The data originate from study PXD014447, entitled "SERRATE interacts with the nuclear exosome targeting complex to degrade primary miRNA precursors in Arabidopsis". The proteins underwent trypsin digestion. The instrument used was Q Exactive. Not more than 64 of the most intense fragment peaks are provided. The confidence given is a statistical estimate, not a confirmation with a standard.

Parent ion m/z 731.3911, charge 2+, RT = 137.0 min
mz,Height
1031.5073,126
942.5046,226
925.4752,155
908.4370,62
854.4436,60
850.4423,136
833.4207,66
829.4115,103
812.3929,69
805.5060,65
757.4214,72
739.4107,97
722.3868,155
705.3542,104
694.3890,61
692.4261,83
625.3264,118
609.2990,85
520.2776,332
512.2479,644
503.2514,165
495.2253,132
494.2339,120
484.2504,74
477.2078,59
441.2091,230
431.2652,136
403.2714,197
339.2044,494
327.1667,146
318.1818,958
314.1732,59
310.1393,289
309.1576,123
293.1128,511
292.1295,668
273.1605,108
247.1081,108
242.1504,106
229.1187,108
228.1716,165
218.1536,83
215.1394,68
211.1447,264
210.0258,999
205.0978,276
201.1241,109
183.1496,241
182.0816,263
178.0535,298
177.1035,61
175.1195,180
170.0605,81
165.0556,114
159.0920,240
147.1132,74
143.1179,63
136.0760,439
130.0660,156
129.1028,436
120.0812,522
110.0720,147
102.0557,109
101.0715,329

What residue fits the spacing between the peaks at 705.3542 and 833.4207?
The difference is 128.0665, which corresponds to glutamine (Q), residue mass 128.0586.

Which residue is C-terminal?
It is tyrosine (Y).

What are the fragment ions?
182.0816 y1, 310.1393 y2, 520.2776 y4, 705.3542 y6, 833.4207 y7, 1031.5073 y9, 205.0978 b2, 318.1818 b3, 431.2652 b4, 757.4214 b7, 942.5046 b9, 292.1295 y2-H2O, 293.1128 y2-NH3, 503.2514 y4-NH3, 739.4107 b7-H2O, 854.4436 b8-NH3, 925.4752 b9-NH3, 177.1035 a2, 403.2714 a4, 722.3868 p-H2O(2+), 309.1576 internal PTQ-H2O, 327.1667 internal PTQ, 339.2044 internal PLQ, 441.2091 internal PTQN, 512.2479 internal PTQNA, 609.2990 internal PTQNAP, 101.0715 imm Q, 120.0812 imm F, 136.0760 imm Y

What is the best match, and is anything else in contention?
- FGLLPTQNAPLQY [0.99]

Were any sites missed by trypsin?
No.